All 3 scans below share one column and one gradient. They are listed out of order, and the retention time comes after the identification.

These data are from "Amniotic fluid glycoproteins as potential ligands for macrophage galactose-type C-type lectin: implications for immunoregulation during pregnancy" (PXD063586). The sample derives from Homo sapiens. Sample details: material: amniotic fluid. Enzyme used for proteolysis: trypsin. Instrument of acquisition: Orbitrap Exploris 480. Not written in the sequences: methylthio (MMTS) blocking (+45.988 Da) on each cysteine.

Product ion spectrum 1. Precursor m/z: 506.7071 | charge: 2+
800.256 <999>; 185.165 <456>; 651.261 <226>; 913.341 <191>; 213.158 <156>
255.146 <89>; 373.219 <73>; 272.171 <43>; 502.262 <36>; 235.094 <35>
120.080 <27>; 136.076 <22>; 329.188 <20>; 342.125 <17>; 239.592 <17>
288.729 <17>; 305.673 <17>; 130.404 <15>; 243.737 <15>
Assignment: VLCCETPR
Estimated confidence: high, 99%
Peak identities:
185.17 a_2
213.16 b_2
255.15 y_2-NH3
272.17 y_2
373.22 y_3
502.26 y_4
651.26 y_5
800.26 y_6
913.34 y_7
Retention time: 47.5 min

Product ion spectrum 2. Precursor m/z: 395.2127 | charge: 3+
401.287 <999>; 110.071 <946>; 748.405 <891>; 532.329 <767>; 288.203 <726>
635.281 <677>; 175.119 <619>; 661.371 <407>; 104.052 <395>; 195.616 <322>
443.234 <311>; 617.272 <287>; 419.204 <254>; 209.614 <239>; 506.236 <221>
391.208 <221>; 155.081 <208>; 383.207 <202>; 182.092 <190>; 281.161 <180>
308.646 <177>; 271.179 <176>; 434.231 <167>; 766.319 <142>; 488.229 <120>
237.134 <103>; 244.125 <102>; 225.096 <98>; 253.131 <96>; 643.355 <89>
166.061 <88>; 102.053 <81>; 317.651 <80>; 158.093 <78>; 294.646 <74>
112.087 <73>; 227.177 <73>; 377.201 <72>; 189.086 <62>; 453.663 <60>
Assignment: QAVHSEMLLR
Estimated confidence: high, 99%
Peak identities:
104.05 imm. M
110.07 imm. H
112.09 imm. R-NH3
158.09 y_1-NH3
175.12 y_1
182.09 b_2-H2O
209.61 b_4-H2O++
227.18 LL internal
237.13 VH internal
253.13 b_5-H2O++
271.18 a_3
281.16 b_3-H2O
288.20 y_2
317.65 b_6-H2O++
401.29 y_3
419.20 b_4-NH3
434.23 y_7-H2O++
443.23 y_7++
506.24 b_5-NH3
532.33 y_4
635.28 b_6-NH3
643.36 y_5-H2O
661.37 y_5
748.41 y_6
766.32 b_7-NH3
Retention time: 23.9 min

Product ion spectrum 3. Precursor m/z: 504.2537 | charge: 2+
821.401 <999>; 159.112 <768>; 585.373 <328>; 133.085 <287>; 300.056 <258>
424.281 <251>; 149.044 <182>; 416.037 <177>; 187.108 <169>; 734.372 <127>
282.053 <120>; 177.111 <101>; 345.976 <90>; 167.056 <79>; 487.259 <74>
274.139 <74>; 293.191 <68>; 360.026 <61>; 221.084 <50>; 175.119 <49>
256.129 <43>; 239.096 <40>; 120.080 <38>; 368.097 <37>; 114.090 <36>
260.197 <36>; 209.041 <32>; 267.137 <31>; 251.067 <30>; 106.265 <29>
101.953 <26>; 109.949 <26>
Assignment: SVSCPLLSR
Estimated confidence: fairly high, 95%
Peak identities:
159.11 a_2
175.12 y_1
187.11 b_2
256.13 b_3-H2O
274.14 b_3
293.19 y_5++
585.37 y_5
734.37 y_6
821.40 y_7
Retention time: 60.4 min